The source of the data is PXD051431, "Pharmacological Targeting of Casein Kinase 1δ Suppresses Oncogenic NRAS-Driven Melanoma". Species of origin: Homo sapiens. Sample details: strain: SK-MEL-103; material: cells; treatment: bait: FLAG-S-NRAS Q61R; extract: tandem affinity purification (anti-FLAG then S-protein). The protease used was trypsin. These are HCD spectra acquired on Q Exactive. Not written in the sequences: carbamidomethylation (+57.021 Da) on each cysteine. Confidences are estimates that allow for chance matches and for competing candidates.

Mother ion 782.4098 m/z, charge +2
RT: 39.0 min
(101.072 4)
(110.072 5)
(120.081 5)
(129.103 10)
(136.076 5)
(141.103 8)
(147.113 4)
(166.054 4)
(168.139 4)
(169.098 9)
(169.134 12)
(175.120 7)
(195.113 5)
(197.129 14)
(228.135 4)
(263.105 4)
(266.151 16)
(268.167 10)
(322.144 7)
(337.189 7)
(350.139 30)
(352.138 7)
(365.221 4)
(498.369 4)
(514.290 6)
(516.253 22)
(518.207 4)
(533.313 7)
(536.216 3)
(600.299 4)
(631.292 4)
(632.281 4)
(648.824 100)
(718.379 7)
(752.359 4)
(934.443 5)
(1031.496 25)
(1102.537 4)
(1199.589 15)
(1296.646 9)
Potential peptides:
* PVAPPAPPSSSQLCR, probability 99%
Formula: C67H110N20O21S
Monoisotopic mass: 1562.7875 Da
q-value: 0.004
Residues the ladder does not order: P1-V2, P8-C14
Annotated peaks:
ion	m/z
imm. Q	101.072
int. AP-CO	141.103
int. AP	169.098
a2+	169.134
y1+	175.120
int. PP	195.113
b2+	197.129
int. APP	266.151
b3+	268.167
int. APPA	337.189
b4+	365.221
y9++	516.253
b6+	533.313
y11++	600.299
y12++	648.824
y8+	934.443
y9+	1031.496
y10+	1102.537
y11+	1199.589
y12+	1296.646